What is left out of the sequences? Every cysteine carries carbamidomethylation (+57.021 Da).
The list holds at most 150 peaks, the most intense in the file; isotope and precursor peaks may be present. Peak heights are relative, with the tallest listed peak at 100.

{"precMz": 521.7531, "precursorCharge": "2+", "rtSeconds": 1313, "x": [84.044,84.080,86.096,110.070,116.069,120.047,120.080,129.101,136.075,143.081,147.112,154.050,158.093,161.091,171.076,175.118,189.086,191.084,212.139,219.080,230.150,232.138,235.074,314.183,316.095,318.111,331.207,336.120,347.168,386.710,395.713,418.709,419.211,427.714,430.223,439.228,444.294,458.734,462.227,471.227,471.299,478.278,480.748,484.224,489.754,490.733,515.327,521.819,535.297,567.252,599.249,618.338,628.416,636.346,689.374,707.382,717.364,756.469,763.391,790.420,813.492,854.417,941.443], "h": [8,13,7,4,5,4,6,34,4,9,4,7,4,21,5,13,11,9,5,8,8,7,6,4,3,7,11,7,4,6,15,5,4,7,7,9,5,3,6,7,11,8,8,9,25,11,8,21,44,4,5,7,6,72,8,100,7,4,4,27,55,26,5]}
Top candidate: TSM[+15.9949]ATGFGVR - almost certain
Theoretical neutral mass: 1041.4913 Da
Error: +0.3 ppm
Intensity explained: 62%
Bonds covered: 8 of 9
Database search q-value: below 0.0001
Protein's organism: Toxoplasma gondii
Neutral mass: 1041.492 Da
Annotated peaks: imm(F) (120.080), y1-NH3 (158.093), a2 (161.091), b2-H2O (171.076), y1 (175.118), b2 (189.086), M[+15.9949]A-CO internal (191.084), M[+15.9949]A internal (219.080), SM[+15.9949] internal (235.074), y3-NH3 (314.183), b3-H2O (318.111), y3 (331.207), b3 (336.120), y8-CH4SO++ (395.713), y8-H2O++ (418.709), y8-H2O++ isotope (419.211), y8++ (427.714), y9-CH4SO++ (439.228), y9-H2O++ (462.227), y9++ (471.227), y4 (478.278), parent-CH4SO++ (489.754), y5 (535.297), y6-H2O (618.338), y6 (636.346), y7-H2O (689.374), y7 (707.382), y8-CH4SO (790.420), y8 (854.417), y9 (941.443)
Probably co-isolated: TKGQLAGVLR, 2+, precursor 521.82. Ions: b2 (230.150), y4 (444.294), y5 (515.327), y6 (628.416), y7 (756.469), y8 (813.492)

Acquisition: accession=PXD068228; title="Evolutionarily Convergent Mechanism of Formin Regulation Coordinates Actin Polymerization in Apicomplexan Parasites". The sample is from Toxoplasma gondii ME49. Sample details: strain: ME49; extract: in-gel tryptic digest. Protease for the digest: trypsin. Instrument of acquisition: Orbitrap Eclipse.